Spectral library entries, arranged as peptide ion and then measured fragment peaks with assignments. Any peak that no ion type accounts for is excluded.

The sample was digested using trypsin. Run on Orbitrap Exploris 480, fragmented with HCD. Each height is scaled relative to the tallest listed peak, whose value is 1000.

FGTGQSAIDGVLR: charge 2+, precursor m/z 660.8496
120.081=656 = imm. F
131.082=40 = internal-GT-CO
141.066=30 = internal-GT-H2O
158.093=30 = y1-NH3
159.076=133 = internal-GT
175.119=201 = y1
177.103=72 = a2
186.088=103 = internal-GQ
198.088=62 = internal-QS-H2O
205.097=260 = b2
216.097=37 = internal-QS
269.126=41 = internal-TGQ-H2O
271.175=28 = y2-NH3
273.118=25 = internal-GQS
287.135=85 = internal-TGQ
288.135=59 = b3-H2O
288.204=58 = y2
306.145=123 = b3
344.160=49 = internal-GTGQ
345.157=56 = b4-H2O
363.166=30 = b4
387.273=47 = y3
444.293=643 = y4
470.763=57 = y9-H2O++
473.217=35 = b5-H2O
474.201=32 = b5-NH3
491.228=66 = b5
549.802=55 = y11-H2O++
550.295=30 = y11-NH3++
559.319=799 = y5
578.307=33 = y12-H2O++
631.287=59 = b7-H2O
651.845=81 = precursor-H2O++
672.406=507 = y6
743.442=452 = y7
812.462=55 = y8-H2O
830.472=1000 = y8
941.508=70 = y9-NH3
958.529=189 = y9
1015.554=408 = y10
1116.609=87 = y11
1173.628=109 = y12
Reliability: 0.99